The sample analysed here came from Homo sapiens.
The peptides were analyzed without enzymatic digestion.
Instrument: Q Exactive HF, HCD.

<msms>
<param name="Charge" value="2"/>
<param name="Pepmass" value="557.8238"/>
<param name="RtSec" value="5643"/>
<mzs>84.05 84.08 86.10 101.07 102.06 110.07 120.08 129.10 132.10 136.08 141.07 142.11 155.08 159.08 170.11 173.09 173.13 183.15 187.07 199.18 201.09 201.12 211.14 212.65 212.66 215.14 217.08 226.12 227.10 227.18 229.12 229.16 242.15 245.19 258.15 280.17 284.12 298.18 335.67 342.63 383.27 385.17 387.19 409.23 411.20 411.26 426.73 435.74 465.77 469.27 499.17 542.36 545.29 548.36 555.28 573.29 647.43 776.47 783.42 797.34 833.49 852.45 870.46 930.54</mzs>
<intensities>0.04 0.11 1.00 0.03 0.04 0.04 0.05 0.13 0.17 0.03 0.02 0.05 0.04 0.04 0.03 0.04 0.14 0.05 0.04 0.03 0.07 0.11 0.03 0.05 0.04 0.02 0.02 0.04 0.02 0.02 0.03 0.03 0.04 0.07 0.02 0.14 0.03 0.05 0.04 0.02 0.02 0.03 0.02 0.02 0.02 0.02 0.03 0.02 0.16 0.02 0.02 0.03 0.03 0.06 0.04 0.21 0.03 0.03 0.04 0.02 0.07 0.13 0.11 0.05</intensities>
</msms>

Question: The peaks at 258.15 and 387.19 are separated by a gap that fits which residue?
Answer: The distance between the peaks is 129.04, which fits the residue mass of glutamate (E), 129.04.

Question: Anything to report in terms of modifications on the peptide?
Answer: No modification to report.

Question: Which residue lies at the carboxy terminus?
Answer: Leucine or isoleucine (L/I).

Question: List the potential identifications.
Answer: KEESVPLSIL, probability 0.99

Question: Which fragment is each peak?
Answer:
84.05  imm(E-H2O)
84.08  imm(K-NH3)
86.10  imm(L/I)
102.06  imm(E)
132.10  y1
173.13  int LS-CO
183.15  int PL-CO
201.12  int LS
211.14  int PL
217.08  int ES
227.18  y2-H2O
245.19  y2
258.15  b2
280.17  int PLS-H2O
298.18  int PLS
335.67  b6++
387.19  b3
411.26  int PLSI
426.73  b8-H2O++
435.74  b8++
542.36  y5
545.29  a5
555.28  b5-H2O
573.29  b5
783.42  b7
852.45  b8-H2O
870.46  b8